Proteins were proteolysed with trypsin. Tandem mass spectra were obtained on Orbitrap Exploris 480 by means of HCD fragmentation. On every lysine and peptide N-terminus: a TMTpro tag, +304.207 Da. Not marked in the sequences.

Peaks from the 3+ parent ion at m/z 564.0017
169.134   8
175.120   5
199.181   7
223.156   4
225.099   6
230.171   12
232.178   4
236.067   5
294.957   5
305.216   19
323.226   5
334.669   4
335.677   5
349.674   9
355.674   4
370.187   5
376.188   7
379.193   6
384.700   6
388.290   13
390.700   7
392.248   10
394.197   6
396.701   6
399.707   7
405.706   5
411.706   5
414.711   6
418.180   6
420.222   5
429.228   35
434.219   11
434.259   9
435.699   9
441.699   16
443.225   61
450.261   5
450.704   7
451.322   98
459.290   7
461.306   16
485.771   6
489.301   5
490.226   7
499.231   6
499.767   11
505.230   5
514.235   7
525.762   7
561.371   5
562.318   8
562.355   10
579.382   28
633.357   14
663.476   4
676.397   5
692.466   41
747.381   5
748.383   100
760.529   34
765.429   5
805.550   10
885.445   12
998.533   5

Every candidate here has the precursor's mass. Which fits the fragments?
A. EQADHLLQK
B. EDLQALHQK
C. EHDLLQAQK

A: EQADHLLQK.

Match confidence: 0.99
Peak identities:
whole tag	305.216
b5-H2O++	434.219
b1	434.259
b5++	443.225
y1	451.322
b6++	499.767
y2-H2O	561.371
b2	562.318
y2-NH3	562.355
y2	579.382
b3	633.357
y3	692.466
b4	748.383
y4	805.550
b5	885.445
b6	998.533